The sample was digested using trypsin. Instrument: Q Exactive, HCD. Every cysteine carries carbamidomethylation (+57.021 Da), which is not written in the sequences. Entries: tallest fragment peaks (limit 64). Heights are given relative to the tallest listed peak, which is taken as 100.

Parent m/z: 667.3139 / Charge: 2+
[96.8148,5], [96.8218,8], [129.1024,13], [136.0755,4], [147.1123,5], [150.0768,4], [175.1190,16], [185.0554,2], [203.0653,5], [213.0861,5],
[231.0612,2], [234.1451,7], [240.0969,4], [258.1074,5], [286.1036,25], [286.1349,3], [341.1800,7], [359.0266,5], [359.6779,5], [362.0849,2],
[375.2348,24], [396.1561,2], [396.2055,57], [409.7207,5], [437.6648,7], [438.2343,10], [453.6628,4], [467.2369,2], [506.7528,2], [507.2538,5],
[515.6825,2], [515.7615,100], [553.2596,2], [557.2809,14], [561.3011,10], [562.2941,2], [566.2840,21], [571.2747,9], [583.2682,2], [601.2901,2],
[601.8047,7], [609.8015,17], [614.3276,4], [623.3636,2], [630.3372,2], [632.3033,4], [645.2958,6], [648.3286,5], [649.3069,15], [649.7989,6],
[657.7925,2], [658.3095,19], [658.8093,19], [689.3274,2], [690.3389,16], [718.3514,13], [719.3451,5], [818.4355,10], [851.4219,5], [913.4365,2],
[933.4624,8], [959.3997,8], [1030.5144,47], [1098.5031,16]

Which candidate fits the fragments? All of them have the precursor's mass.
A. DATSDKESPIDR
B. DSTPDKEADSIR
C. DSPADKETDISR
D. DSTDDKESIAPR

B fits best. Matched b and y ions: 2 for A, 14 for B, 6 for C and 7 for D.

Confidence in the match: secure
Ion assignments: {"y1": 175.12, "b2-H2O": 185.06, "b2": 203.07, "internal PD": 213.09, "b3-H2O": 286.10, "internal PDK": 341.18, "y3": 375.23, "y7(2+)": 409.72, "y8(2+)": 467.24, "y9-H2O(2+)": 506.75, "y9-NH3(2+)": 507.25, "y9(2+)": 515.76, "y10-H2O(2+)": 557.28, "y5": 561.30, "y10(2+)": 566.28, "y11-NH3(2+)": 601.29, "y11(2+)": 609.80, "precursor-H2O(2+)": 658.31, "precursor-H2O(2+)+i": 658.81, "y6": 690.34, "y7": 818.44, "y8": 933.46, "b9": 959.40, "y9": 1030.51}